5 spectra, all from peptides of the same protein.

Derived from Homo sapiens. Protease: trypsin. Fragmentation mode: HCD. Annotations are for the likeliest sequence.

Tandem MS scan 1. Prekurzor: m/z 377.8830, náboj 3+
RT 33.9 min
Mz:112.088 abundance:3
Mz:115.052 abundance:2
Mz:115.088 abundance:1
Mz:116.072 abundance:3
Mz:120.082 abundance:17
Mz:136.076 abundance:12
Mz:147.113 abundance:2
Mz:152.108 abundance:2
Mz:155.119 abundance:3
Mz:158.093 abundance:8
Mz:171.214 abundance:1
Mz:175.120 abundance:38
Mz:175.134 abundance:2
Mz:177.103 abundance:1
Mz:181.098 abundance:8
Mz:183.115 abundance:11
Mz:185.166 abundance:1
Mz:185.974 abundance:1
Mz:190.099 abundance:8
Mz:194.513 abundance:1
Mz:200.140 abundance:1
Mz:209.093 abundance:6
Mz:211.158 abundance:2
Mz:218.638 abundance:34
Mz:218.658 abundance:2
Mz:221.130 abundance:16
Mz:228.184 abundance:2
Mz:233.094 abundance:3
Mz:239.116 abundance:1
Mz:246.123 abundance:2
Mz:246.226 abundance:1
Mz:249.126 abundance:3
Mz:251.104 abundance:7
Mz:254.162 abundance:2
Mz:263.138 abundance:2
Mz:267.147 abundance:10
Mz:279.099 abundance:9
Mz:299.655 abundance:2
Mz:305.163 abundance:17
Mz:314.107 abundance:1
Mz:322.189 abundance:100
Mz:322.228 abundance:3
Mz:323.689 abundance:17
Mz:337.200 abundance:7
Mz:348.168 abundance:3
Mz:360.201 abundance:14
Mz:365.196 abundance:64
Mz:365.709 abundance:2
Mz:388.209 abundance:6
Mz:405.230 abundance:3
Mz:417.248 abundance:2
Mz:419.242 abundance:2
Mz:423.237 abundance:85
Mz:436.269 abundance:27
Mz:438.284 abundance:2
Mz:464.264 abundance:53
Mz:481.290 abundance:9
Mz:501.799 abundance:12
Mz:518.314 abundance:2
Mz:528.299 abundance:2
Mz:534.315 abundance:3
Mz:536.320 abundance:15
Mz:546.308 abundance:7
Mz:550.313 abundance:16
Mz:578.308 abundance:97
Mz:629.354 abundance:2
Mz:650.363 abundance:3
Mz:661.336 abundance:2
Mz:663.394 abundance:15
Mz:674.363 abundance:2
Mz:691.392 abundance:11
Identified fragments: 175.12 y1; 322.19 y2; 423.24 y3; 536.32 y4; 650.36 y5; 501.80 y8^2; 158.09 y1-NH3; 305.16 y2-NH3; 405.23 y3-H2O; 518.31 y4-H2O; 209.09 b2-H2O; 365.20 b3-H2O; 464.26 b4-H2O; 578.31 b5-H2O; 691.39 b6-H2O; 221.13 internal TF-CO; 249.13 internal TF; 254.16 internal PR; 112.09 imm. R-NH3; 120.08 imm. F
Shortlist:
* EPRVNLTFR [very strong, 99%]

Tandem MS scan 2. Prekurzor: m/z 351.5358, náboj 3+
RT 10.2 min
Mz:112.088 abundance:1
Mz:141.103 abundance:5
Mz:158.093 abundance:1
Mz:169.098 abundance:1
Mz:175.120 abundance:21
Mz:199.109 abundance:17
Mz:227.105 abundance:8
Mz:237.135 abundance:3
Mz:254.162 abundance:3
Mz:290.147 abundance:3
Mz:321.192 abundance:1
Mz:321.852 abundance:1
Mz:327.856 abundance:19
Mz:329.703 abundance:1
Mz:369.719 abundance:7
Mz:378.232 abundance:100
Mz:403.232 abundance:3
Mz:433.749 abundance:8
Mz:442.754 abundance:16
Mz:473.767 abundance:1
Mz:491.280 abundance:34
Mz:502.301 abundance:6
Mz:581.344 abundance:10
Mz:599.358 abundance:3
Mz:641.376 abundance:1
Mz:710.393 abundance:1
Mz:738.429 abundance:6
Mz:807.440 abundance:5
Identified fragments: 175.12 y1; 290.15 y2; 403.23 y3; 502.30 y4; 329.70 y5^2; 378.23 y6^2; 442.75 y7^2; 491.28 y8^2; 327.86 y8^3; 169.10 b2; 158.09 y1-NH3; 641.38 y5-NH3; 321.19 y5-NH3^2; 738.43 y6-NH3; 369.72 y6-NH3^2; 433.75 y7-H2O^2; 141.10 a2; 199.11 internal PE-CO; 227.11 internal PE; 254.16 internal PR; 581.34 internal PRVID; 112.09 imm. R-NH3
Shortlist:
* APEPRVIDR [very strong, 99%]

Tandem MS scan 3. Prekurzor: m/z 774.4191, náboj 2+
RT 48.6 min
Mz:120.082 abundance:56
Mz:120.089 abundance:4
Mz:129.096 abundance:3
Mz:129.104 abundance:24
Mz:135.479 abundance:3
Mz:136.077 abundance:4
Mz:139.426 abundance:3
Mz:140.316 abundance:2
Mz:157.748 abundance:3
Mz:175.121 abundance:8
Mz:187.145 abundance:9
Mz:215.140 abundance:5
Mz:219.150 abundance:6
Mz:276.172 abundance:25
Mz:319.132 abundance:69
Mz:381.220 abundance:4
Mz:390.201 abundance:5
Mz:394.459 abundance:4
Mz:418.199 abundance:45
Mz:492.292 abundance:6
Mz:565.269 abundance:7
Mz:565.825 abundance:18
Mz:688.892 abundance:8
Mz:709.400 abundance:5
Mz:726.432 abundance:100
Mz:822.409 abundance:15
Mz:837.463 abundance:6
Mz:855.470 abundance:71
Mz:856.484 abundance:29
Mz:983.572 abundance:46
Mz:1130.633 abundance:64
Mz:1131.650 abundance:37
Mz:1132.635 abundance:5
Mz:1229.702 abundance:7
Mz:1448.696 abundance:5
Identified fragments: 175.12 y1; 726.43 y6; 855.47 y7; 983.57 y8; 492.29 y8^2; 1130.63 y9; 565.83 y9^2; 1229.70 y10; 688.89 y11^2; 319.13 b2; 418.20 b3; 565.27 b4; 822.41 b6; 709.40 y6-NH3; 837.46 y7-H2O; 390.20 a3; 276.17 internal FK; 120.08 imm. F
Shortlist:
* [Acetyl]-EFVFKEPQQVVR [very strong, 99%]

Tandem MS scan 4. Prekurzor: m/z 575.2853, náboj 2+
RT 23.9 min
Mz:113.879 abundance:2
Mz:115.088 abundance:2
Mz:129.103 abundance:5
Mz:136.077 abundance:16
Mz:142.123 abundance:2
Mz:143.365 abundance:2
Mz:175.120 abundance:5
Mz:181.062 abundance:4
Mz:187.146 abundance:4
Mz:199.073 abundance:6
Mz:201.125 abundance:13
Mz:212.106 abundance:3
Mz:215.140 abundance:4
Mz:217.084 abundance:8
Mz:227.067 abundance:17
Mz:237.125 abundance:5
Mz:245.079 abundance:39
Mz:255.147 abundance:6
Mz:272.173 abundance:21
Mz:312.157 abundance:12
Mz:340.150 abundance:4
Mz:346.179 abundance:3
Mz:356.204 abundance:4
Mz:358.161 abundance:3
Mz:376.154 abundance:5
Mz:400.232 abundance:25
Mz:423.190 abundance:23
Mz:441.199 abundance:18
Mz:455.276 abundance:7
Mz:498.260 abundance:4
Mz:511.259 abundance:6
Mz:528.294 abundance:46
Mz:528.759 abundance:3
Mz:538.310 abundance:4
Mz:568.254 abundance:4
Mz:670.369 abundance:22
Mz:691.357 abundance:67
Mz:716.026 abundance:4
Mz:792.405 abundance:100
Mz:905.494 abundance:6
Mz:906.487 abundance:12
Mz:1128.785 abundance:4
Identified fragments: 175.12 y1; 272.17 y2; 400.23 y3; 528.29 y4; 691.36 y5; 346.18 y5^2; 792.41 y6; 905.49 y7; 245.08 b2; 358.16 b3; 255.15 y2-NH3; 511.26 y4-NH3; 227.07 b2-H2O; 340.15 b3-H2O; 441.20 b4-H2O; 217.08 a2; 187.15 internal IT-CO; 215.14 internal IT; 136.08 imm. Y
Shortlist:
* EDITYQQPR [very strong, 99%]

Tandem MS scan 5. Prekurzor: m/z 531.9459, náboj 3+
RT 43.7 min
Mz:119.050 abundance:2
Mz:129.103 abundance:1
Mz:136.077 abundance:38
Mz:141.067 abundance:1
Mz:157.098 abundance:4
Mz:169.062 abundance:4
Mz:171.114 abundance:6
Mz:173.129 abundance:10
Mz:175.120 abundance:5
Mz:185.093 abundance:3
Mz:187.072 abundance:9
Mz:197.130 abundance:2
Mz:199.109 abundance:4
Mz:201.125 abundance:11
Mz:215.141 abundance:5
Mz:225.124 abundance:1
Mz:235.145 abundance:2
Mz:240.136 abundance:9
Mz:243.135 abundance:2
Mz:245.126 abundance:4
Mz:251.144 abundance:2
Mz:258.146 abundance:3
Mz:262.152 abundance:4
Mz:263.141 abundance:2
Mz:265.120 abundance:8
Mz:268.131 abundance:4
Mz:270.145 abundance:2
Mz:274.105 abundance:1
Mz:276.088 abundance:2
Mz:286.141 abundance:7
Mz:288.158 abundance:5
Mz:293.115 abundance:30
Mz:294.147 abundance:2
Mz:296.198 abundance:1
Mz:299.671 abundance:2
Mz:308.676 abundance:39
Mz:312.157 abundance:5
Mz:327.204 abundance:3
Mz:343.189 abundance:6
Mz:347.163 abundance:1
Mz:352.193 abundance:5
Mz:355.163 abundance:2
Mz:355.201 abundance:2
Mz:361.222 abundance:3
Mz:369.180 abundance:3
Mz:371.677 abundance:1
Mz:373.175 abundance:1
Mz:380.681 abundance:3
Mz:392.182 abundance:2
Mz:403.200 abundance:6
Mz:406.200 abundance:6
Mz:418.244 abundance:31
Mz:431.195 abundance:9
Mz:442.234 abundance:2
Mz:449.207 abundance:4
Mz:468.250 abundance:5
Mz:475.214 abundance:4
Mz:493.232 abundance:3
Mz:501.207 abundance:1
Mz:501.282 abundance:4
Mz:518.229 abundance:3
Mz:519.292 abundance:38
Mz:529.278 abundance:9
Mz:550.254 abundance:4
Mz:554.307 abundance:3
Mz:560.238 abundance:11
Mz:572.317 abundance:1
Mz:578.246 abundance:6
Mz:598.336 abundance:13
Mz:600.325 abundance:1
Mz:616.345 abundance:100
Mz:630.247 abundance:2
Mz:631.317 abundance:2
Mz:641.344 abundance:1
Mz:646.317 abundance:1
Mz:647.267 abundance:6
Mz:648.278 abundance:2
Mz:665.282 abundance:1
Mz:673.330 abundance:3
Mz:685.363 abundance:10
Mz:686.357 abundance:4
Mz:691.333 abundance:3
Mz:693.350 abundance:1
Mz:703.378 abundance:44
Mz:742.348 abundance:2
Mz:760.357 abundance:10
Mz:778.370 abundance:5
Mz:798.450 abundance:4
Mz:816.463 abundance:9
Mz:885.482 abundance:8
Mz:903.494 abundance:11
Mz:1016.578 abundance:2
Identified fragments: 175.12 y1; 262.15 y2; 361.22 y3; 418.24 y4; 519.29 y5; 616.35 y6; 308.68 y6^2; 703.38 y7; 352.19 y7^2; 816.46 y8; 903.49 y9; 1016.58 y10; 187.07 b2; 286.14 b3; 449.21 b4; 578.25 b5; 691.33 b6; 778.37 b7; 245.13 y2-NH3; 501.28 y5-H2O; 251.14 y5-H2O^2; 598.34 y6-H2O; 299.67 y6-H2O^2; 685.36 y7-H2O; 686.36 y7-NH3; 343.19 y7-H2O^2; 798.45 y8-H2O; 885.48 y9-H2O; 169.06 b2-H2O; 268.13 b3-H2O; 431.20 b4-H2O; 560.24 b5-H2O; 673.33 b6-H2O; 760.36 b7-H2O; 258.15 a3; 550.25 a5; 129.10 internal GV-CO; 157.10 internal GV; 171.11 internal PT-CO; 173.13 internal IS-CO; 185.09 internal SP; 199.11 internal PT; 201.13 internal IS; 215.14 internal EI-CO; 225.12 internal EI-H2O; 235.15 internal VY-CO; 243.14 internal EI; 263.14 internal VY; 265.12 internal YE-CO; 270.15 internal SLS-H2O; 288.16 internal SLS; 293.12 internal YE; 355.20 internal PTGV; 392.18 internal VYE; 406.20 internal YEI; 442.23 internal PTGVS; 493.23 internal YEIS; 136.08 imm. Y
Shortlist:
* EGVYEISLSPTGVSR [very strong, 99%]

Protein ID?
Alpha-ketoglutarate-dependent dioxygenase alkB homolog 3 (ALKBH3, Q96Q83).

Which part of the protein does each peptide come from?
EFVFKEPQQVVR (53-64), APEPRVIDR (66-74), EGVYEISLSPTGVSR (75-89), EDITYQQPR (123-131), EPRVNLTFR (267-275).

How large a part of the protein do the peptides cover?
54 out of 286 residues (19%).